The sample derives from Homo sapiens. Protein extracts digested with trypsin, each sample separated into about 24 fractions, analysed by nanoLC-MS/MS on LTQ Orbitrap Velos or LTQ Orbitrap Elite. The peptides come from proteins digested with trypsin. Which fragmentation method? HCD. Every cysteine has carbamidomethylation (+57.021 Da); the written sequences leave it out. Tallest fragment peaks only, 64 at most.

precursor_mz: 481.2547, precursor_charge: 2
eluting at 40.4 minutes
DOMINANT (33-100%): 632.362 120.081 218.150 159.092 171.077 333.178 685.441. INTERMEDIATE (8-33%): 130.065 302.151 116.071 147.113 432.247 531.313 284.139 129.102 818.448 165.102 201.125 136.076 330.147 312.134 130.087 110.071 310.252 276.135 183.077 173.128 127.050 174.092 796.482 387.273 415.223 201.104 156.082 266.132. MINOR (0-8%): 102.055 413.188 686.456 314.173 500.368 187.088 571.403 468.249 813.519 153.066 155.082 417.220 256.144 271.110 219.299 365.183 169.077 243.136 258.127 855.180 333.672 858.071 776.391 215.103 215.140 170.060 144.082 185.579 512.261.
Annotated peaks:
| m/z | ion |
|---|---|
| 147.113 | y1 +K |
| 218.150 | y2 +A |
| 333.178 | y3 +D |
| 432.247 | y4 +V |
| 531.313 | y5 +V |
| 632.362 | y6 +T |
| 818.448 | y7 +W |
| 330.147 | b2 +[+42.0106]-TW |
| 129.102 | y1-H2O |
| 130.087 | y1-NH3 |
| 201.125 | y2-NH3 |
| 415.223 | y4-NH3 |
| 312.134 | b2-H2O |
| 413.188 | b3-H2O |
| 116.071 | a1 |
| 302.151 | a2 |
| 215.103 | VD internal |
| 314.173 | VVD internal |
| 159.092 | W immonium |
Potential peptides:
1. [+42.0106]-TWTVVDAK	0.99
PTMs: acetylation on the N-terminus | Chemical formula: C44H68N10O14 | Theoretical neutral mass: 960.4916 Da | Share of listed intensity explained: 50% | Protein's organism: Homo sapiens | Measured neutral mass: 960.495 Da | Order not fixed by the main ion series: none